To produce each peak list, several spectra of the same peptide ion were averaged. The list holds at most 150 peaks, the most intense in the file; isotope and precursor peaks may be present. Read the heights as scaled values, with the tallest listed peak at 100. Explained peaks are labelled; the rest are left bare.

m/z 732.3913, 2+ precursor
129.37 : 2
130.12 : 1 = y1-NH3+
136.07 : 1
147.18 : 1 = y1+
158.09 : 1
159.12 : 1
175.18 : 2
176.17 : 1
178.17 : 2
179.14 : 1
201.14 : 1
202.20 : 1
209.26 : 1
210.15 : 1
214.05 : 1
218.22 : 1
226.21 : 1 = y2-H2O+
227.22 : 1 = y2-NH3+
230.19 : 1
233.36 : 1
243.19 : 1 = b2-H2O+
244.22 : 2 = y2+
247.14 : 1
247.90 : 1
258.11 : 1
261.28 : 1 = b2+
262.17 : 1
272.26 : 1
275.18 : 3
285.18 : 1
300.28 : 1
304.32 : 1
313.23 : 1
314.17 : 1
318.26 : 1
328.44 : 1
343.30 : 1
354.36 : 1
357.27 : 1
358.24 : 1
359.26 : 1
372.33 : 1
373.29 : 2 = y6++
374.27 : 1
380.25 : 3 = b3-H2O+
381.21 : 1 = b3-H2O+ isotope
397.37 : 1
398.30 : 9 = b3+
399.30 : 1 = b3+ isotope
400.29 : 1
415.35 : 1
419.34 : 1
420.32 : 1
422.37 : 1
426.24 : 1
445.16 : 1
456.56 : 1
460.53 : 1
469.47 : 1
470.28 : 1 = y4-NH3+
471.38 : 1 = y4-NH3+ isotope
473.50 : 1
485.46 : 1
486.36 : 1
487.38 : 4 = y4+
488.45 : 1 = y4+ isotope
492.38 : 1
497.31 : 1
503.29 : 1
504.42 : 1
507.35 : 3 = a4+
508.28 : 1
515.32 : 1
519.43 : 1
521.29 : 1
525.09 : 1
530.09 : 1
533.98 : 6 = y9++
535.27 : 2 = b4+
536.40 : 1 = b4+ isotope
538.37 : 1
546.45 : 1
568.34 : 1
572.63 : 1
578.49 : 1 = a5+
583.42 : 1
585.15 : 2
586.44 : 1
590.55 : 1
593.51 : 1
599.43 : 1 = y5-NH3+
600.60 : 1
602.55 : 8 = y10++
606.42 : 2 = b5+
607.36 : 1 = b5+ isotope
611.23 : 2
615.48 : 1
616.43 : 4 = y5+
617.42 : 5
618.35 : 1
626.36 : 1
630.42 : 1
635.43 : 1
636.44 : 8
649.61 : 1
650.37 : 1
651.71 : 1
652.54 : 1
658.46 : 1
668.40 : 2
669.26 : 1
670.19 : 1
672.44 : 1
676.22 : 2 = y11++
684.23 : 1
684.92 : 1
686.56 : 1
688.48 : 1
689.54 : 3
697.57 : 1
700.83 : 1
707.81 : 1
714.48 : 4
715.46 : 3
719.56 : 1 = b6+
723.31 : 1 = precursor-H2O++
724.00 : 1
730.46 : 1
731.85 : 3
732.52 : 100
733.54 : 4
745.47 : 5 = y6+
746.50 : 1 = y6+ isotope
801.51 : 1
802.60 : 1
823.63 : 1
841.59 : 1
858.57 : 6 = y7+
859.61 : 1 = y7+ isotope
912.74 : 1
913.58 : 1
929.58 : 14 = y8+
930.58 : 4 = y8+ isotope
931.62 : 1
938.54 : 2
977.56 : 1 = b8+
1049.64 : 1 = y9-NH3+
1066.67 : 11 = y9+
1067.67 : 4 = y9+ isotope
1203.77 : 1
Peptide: LFHHALEESRPK 0.99
PTMs: none
Chemical formula: C66H102N20O18
Calculated monoisotopic mass: 1462.7681 Da
Matched intensity: 33%
Bond coverage: 10 of 11

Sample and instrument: Derived from Zea mays. Fragmentation was carried out by HCD. Expect fragment mass errors of up to 0.5 m/z.